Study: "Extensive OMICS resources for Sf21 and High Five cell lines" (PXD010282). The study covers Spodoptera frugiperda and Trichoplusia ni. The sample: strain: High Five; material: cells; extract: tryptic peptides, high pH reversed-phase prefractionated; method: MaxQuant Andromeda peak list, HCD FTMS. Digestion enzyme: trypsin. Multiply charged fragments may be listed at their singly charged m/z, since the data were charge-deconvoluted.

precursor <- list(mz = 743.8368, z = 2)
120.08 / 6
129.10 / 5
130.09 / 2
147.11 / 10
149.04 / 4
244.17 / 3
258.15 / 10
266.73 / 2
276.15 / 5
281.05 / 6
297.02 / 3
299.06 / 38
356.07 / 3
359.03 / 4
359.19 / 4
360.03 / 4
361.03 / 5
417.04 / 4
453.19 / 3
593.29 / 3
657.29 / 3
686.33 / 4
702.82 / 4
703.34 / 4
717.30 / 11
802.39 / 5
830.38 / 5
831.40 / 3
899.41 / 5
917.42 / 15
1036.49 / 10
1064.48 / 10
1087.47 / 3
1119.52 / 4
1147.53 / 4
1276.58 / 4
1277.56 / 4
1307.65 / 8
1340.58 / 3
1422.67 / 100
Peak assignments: 147.11 is y(1) +K; 276.15 is y(2) +E; 657.29 is y(5) +SFM(ox); 1087.47 is y(9); 686.33 is y(11)++ +RQ; 717.30 is b(6); 830.38 is b(7) +I; 917.42 is b(8) +S; 1064.48 is b(9) +F; 1340.58 is b(11) +M(ox)E; 129.10 is y(1)-H2O; 130.09 is y(1)-NH3; 258.15 is y(2)-H2O; 359.19 is y(3)-CH4SO; 593.29 is y(5)-CH4SO; 1307.65 is y(11)-CH4SO; 899.41 is b(8)-H2O; 1147.53 is b(10)-CH4SO; 802.39 is a(7); 1036.49 is a(9); 120.08 is immonium F
Top candidate: DRQEGMISFM(ox)EK
ID confidence: secure
Other contenders: n/a
Modifications: oxidation on M10
Matched intensity: 40%
Bonds covered: 8 of 11
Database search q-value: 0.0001
Measured neutral mass: 1485.659 Da